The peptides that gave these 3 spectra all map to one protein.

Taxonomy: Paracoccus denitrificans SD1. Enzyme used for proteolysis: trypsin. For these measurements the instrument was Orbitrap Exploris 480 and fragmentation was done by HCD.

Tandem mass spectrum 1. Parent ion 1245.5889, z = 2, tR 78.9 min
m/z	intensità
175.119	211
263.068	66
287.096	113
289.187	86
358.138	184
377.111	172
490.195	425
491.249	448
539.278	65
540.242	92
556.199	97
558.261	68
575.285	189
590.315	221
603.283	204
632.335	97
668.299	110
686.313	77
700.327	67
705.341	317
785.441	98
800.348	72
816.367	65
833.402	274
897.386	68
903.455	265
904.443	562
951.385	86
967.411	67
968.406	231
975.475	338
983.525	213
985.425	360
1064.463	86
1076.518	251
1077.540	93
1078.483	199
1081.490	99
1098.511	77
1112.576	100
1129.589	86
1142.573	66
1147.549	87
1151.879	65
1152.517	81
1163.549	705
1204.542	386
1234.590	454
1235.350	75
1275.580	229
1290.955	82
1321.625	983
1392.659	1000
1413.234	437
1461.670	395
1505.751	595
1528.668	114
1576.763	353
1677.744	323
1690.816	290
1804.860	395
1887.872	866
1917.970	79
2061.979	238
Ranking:
1. DGNAAGSLNNALASASTAAQDVSDAAK, 99%
Peak assignments: 287.096 (b3) | 289.187 (y3) | 358.138 (b4) | 491.249 (y5) | 556.199 (b7-NH3) | 590.315 (y6) | 668.299 (b8-H2O) | 686.313 (b8) | 705.341 (y7) | 800.348 (b9) | 816.367 (y8-NH3) | 833.402 (y8) | 897.386 (b10-NH3) | 904.443 (y9) | 967.411 (b11-H2O) | 968.406 (b11-NH3) | 975.475 (y10) | 985.425 (b11) | 1076.518 (y11) | 1081.490 (b12-NH3) | 1098.511 (b12) | 1152.517 (b13-NH3) | 1163.549 (y12) | 1234.590 (y13) | 1321.625 (y14) | 1392.659 (y15) | 1505.751 (y16) | 1576.763 (y17) | 1690.816 (y18) | 1804.860 (y19) | 1917.970 (y20) | 2061.979 (y22)

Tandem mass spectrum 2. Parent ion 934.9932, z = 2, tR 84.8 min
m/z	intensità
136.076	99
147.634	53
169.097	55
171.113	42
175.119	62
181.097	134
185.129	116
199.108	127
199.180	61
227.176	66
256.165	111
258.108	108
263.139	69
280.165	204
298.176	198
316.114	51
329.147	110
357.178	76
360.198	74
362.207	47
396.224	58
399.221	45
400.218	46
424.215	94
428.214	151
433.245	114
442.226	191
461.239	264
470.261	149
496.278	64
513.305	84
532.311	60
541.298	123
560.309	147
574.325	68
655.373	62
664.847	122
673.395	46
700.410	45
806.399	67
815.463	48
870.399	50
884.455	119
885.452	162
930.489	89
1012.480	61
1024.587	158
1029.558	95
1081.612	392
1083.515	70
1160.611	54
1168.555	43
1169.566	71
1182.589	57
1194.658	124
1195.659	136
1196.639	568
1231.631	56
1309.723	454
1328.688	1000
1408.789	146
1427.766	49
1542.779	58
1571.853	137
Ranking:
1. LAAADVPAMVDQIDAAAVK, 99%
Peak assignments: 185.129 (b2) | 256.165 (b3) | 258.108 (int. AAD) | 329.147 (int. AAAD) | 357.178 (int. DQI) | 424.215 (b5-H2O) | 428.214 (int. QIDA) | 442.226 (b5) | 513.305 (a6) | 541.298 (b6) | 574.325 (y6) | 664.847 (y13 2+) | 815.463 (y8) | 930.489 (y9) | 1029.558 (y10) | 1182.589 (b12) | 1231.631 (y12) | 1328.688 (y13) | 1427.766 (y14) | 1542.779 (y15)
Further peaks fit a co-eluting peptide: PTVYVLNGPNLNLLGQR, 2+, precursor 934.52. Ions: 175.119 (y1) | 199.108 (b2) | 298.176 (b3) | 360.198 (y3) | 461.239 (b4) | 560.309 (b5) | 673.395 (b6) | 700.410 (y6) | 1024.587 (y9) | 1081.612 (y10) | 1195.659 (y11)

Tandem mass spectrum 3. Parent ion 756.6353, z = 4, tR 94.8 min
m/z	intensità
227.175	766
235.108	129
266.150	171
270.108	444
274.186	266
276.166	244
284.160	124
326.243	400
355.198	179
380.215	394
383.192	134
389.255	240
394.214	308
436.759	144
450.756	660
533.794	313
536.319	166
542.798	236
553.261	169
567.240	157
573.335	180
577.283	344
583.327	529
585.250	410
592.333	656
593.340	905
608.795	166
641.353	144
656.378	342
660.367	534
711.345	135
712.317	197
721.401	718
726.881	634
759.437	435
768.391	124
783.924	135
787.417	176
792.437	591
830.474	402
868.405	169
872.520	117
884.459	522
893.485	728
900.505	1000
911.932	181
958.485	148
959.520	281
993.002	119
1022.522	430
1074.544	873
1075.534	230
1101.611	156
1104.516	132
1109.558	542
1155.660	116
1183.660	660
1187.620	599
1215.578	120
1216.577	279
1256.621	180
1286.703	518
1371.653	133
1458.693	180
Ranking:
1. EGRPHPIIPSVPGDISDFSETAQGFLTR, 99%
Peak assignments: 227.175 (int. II) | 235.108 (int. FS) | 266.150 (int. PSV-H2O) | 270.108 (int. PGD) | 276.166 (y2) | 284.160 (int. PSV) | 383.192 (int. PGDI) | 394.214 (b7 2+) | 450.756 (b8 2+) | 533.794 (b10-H2O 2+) | 536.319 (y4) | 542.798 (b10 2+) | 553.261 (int. PSVPGD) | 577.283 (b5) | 583.327 (b11-H2O 2+) | 585.250 (int. PGDISD) | 592.333 (b11 2+) | 593.340 (y5) | 660.367 (b13-H2O 2+) | 721.401 (y6) | 726.881 (b14 2+) | 787.417 (b7) | 792.437 (y7) | 884.459 (b17 2+) | 893.485 (y8) | 900.505 (b8) | 911.932 (y17-H2O 2+) | 1022.522 (y9) | 1109.558 (y10) | 1155.660 (a11) | 1183.660 (b11) | 1256.621 (y11) | 1371.653 (y12) | 1458.693 (y13)

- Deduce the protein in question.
  Mammalian cell entry related domain protein (Pden_2692, A1B5I5).

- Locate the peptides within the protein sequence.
  EGRPHPIIPSVPGDISDFSETAQGFLTR (418-445), LAAADVPAMVDQIDAAAVK (527-545), DGNAAGSLNNALASASTAAQDVSDAAK (597-623).

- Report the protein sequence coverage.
  In residues: 74 of 688, or 11%.